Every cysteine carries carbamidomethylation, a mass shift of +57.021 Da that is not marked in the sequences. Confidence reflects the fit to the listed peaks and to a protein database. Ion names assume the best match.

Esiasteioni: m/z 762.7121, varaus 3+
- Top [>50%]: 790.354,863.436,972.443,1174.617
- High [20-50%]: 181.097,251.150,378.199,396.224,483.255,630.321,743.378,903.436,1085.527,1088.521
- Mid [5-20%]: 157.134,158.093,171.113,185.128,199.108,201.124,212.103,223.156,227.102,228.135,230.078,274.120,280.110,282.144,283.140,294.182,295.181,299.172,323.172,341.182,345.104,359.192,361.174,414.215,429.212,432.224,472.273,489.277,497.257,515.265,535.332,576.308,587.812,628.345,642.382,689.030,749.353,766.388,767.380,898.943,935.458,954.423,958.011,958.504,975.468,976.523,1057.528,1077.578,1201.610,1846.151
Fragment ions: 185.128 is y1; 299.172 is y2; 396.224 is y3; 483.255 is y4; 630.321 is y5; 790.354 is y6; 903.436 is y7; 1088.521 is y9; 1201.610 is y10; 251.150 is b2; 414.215 is b3; 515.265 is b4; 628.345 is b5; 743.378 is b6; 429.212 is b8^2; 972.443 is b9; 1085.527 is b10; 282.144 is y2-NH3; 497.257 is b4-H2O; 954.423 is b9-H2O; 223.156 is a2; 1057.528 is a10; 212.103 is int(PN); 228.135 is int(IN); 230.078 is int(DGG); 274.120 is int(LC); 345.104 is int(DGGD)
Possible sequences:
1. HLYTLDGGDIINALCFSPNR[Label:13C(6)15N(4)] (prob. 0.99)
Modifications: a heavy SILAC label on R20 | Theoretical neutral mass: 2285.1138 Da | Precursor mass error: +0.3 ppm | Matched intensity: 52% | Bonds covered: 16 of 19 | Source protein: Small ribosomal subunit protein RACK1 (RACK1, P63244) | Location: 226-245 | Protein's organism: Homo sapiens | Order taken from the database: H1-L2, N12-A13

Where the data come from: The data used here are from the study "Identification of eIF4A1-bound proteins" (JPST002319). Biological source: Homo sapiens. Sample conditions: strain: HEK293; material: cells; extract: streptavidin pulldown; silac mix: light naive cells vs heavy SBP-tagged eIF4A1-expressing cells. The protein sample was treated with trypsin for digestion. The instrument was Q Exactive.